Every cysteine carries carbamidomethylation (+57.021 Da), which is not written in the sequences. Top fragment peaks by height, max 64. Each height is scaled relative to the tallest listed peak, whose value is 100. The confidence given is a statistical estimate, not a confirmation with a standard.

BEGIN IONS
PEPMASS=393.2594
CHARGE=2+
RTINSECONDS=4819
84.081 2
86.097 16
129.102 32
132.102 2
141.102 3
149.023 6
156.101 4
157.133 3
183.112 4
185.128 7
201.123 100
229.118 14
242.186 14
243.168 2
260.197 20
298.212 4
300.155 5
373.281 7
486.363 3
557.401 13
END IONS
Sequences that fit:
- DIALLKL, 50%
- DIALIKL, 50%
Measured neutral mass: 784.504 Da
Assignments for the first candidate: y_1 +L 132.102; y_2 +K 260.197; y_3 +L 373.281; y_4 +L 486.363; y_5 +A 557.401; b_2 +DI 229.118; b_3 +A 300.155; y_2-H2O 242.186; y_2-NH3 243.168; a_2 201.123; int(IA-CO) 157.133; int(IA) 185.128; int(IAL) 298.212; K-NH3 immonium 84.081; L/I immonium 86.097

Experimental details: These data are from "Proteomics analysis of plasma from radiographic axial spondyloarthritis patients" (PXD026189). Sample source (organism): Homo sapiens. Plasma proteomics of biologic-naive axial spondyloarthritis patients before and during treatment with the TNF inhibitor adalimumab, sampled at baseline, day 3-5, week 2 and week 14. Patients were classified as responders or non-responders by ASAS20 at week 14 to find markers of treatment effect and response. The sample: material: depleted plasma; treatment: adalimumab; clinical group: axial spondyloarthritis, non-responder. Protein cleavage by trypsin. Recorded on Q Exactive HF.